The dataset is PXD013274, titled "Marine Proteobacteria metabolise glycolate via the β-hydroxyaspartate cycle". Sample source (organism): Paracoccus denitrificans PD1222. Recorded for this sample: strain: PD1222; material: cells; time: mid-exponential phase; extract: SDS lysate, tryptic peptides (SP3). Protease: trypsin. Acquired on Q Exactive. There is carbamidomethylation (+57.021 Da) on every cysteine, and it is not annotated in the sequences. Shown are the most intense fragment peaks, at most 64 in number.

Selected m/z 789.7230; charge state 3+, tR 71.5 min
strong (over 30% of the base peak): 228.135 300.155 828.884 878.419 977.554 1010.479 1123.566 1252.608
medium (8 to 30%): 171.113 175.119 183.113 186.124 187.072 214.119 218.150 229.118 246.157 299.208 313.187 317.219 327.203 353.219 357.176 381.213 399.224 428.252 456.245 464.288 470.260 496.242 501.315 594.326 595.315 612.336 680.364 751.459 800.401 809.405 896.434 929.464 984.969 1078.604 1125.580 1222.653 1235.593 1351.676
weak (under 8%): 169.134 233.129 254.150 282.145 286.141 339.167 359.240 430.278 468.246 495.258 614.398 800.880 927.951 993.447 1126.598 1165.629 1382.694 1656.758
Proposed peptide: EGLVNVVGGCCGSTPEHIAAIAR (0.99)
Modified residues: only the fixed ones; Calculated monoisotopic mass: 2366.1471 Da; Error: +0.0 ppm; Matched intensity: 44%; Backbone bonds with an ion: 18 of 22; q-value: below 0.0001; Precursor neutral mass: 2366.147 Da
Assignments: 175.119 is y1; 246.157 is y2; 359.240 is y3; 430.278 is y4; 501.315 is y5; 614.398 is y6; 751.459 is y7; 977.554 is y9; 1078.604 is y10; 1165.629 is y11; 1222.653 is y12; 1382.694 is y13; 1656.758 is y16; 828.884 is y16 2+; 878.419 is y17 2+; 927.951 is y18 2+; 984.969 is y19 2+; 187.072 is b2; 300.155 is b3; 399.224 is b4; 612.336 is b6; 282.145 is b3-H2O; 381.213 is b4-H2O; 495.258 is b5-H2O; 496.242 is b5-NH3; 594.326 is b6-H2O; 595.315 is b6-NH3; 214.119 is VGG internal; 286.141 is STP internal; 313.187 is VNV internal; 327.203 is LVN internal